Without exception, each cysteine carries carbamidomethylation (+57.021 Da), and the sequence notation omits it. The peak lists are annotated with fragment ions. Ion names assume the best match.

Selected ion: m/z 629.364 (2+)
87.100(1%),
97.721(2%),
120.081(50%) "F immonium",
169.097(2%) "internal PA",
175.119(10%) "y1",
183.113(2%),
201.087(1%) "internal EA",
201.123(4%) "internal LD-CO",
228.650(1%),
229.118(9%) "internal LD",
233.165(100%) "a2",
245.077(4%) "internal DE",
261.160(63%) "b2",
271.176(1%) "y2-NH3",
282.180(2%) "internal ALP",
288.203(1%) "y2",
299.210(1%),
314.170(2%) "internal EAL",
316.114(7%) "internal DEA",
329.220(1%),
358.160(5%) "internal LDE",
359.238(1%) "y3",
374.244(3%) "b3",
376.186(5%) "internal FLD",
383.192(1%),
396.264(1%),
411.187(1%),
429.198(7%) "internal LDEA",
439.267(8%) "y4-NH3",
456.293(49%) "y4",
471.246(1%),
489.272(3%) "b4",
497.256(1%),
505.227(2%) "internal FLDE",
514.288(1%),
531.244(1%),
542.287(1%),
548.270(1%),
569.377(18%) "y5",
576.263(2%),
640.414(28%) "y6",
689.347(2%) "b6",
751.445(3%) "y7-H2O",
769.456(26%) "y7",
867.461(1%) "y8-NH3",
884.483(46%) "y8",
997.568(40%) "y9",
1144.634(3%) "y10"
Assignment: LFLDEALPALR, probability 99%
Modifications: none
Chemical formula: C59H96N14O16
Theoretical neutral mass: 1256.7129 Da
Bond coverage: 10 of 10
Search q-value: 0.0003
Observed mass: 1256.713 Da
Residues whose order the peaks leave open: none

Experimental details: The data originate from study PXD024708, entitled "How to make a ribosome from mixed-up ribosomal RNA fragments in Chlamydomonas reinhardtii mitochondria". Material from Chlamydomonas reinhardtii was analysed. The study characterises the mitochondrial ribosome of the green alga Chlamydomonas reinhardtii by biochemistry, cryo-EM, cryo-ET and amiRNA knockdowns. Mitoribosomes were isolated from purified mitochondria by sucrose density gradients, and gradient fractions were analysed by nanoLC-MS/MS to identify their protein composition. Only one run is deposited here. Enzymatic digestion was performed using trypsin. Acquired on Q Exactive.